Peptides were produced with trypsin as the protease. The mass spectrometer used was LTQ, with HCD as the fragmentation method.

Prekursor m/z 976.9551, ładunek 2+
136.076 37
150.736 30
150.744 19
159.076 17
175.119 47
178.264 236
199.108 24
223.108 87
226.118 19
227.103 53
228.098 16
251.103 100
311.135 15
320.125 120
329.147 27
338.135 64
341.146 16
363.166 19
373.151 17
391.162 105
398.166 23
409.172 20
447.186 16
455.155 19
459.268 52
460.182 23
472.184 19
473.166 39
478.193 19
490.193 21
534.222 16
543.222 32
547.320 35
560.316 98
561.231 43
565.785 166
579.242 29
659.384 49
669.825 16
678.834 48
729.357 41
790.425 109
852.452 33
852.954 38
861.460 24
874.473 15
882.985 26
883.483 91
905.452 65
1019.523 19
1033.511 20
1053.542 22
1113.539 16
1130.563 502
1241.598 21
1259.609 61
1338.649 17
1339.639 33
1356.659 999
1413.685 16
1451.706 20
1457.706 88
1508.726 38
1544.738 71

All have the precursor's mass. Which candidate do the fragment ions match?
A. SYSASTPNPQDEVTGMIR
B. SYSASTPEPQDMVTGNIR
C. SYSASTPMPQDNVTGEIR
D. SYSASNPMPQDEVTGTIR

Choice B, SYSASTPEPQDMVTGNIR. Matched b and y ion counts: 10 for A, 18 for B, 10 for C and 8 for D.

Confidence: near certain
Peak labels: immonium Y at 136.076, int SA at 159.076, y1 at 175.119, int TP at 199.108, a2 at 223.108, int PQ at 226.118, int PE at 227.103, b2 at 251.103, b3-H2O at 320.125, b3 at 338.135, int PQD at 341.146, b4-H2O at 391.162, b4 at 409.172, y4 at 459.268, int PQDM at 472.184, b5-H2O at 478.193, y5 at 560.316, y10^2 at 565.785, b6-H2O at 579.242, y6 at 659.384, y12-H2O^2 at 669.825, y12^2 at 678.834, y13^2 at 729.357, y7 at 790.425, y8 at 905.452, y9 at 1033.511, y10-NH3 at 1113.539, y10 at 1130.563, y11-H2O at 1241.598, y11 at 1259.609, y12-H2O at 1338.649, y12-NH3 at 1339.639, y12 at 1356.659, y13 at 1457.706, y14 at 1544.738